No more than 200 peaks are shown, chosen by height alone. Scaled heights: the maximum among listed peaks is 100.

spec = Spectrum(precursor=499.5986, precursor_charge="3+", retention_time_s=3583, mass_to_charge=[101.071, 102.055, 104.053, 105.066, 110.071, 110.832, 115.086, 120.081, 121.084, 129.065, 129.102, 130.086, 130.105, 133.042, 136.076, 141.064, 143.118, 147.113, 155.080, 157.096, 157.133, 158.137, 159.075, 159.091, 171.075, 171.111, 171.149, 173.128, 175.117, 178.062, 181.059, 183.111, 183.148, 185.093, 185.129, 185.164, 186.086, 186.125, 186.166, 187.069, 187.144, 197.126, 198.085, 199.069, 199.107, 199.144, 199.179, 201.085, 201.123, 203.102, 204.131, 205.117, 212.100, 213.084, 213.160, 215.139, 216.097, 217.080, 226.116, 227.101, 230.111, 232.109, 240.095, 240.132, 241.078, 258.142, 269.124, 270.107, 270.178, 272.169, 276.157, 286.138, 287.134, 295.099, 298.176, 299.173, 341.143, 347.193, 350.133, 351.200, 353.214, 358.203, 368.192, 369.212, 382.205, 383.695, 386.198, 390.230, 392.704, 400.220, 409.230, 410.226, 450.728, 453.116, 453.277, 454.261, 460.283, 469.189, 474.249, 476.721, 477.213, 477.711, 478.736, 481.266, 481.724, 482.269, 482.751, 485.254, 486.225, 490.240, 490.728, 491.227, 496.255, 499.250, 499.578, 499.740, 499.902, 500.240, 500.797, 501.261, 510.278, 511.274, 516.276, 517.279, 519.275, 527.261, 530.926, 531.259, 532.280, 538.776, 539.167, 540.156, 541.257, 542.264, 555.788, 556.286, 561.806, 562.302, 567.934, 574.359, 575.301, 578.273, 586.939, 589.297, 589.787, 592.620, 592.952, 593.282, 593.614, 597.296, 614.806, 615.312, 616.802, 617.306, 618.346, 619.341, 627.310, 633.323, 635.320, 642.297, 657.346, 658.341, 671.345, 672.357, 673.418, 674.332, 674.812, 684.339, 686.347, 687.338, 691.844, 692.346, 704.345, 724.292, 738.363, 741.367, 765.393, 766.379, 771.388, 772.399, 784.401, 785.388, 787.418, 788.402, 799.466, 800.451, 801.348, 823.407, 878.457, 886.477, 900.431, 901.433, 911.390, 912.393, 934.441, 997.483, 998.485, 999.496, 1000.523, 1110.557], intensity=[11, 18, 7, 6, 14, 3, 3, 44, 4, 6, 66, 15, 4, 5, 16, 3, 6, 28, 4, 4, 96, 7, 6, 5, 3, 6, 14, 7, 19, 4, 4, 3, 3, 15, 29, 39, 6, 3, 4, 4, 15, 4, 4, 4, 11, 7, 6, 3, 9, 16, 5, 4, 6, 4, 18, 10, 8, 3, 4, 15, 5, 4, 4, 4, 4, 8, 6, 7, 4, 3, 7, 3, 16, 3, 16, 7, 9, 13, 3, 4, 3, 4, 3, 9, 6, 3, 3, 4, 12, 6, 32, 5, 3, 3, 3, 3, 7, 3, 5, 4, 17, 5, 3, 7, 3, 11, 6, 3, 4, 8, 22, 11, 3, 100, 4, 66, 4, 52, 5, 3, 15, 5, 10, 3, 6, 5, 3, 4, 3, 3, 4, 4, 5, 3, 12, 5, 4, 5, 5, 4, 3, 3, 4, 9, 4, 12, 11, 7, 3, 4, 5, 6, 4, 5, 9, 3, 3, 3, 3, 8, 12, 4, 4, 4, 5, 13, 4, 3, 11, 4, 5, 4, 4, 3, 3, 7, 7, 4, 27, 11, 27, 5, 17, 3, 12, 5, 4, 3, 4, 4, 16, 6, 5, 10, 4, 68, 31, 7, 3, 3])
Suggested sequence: AITTIPENFTPHR, 99%
Calculated mass: 1495.7783 Da; Explained intensity: 28%; Bonds covered: 9 of 12; Stretches of unproven order: A1-I2, P11-H12
Assigned peaks: immonium E = 102.055 | immonium H = 110.071 | immonium F = 120.081 | immonium F 13C = 121.084 | a2 = 157.133 | a2 13C = 158.137 | y1 = 175.117 | b2 = 185.129 | y3(2+) = 205.117 | int PEN = 341.143 | b4-18 = 369.212 | y6(2+) = 386.198 | y3 = 409.230 | y8-18(2+) = 490.240 | y8-17(2+) = 490.728 | y8-17(2+) 13C = 491.227 | y4 = 510.278 | y9(2+) = 555.788 | y9(2+) 13C = 556.286 | y5 = 657.346 | y6 = 771.388 | y7 = 900.431 | y7 13C = 901.433 | y8 = 997.483 | y8 13C = 998.485 | y8 13C2 = 999.496 | y9 = 1110.557

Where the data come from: Conditions of this sample: material: tempeh; extract: SDS lysate, S-Trap tryptic peptides. Proteins were subjected to digestion with trypsin. Setup: Orbitrap Exploris 480, HCD.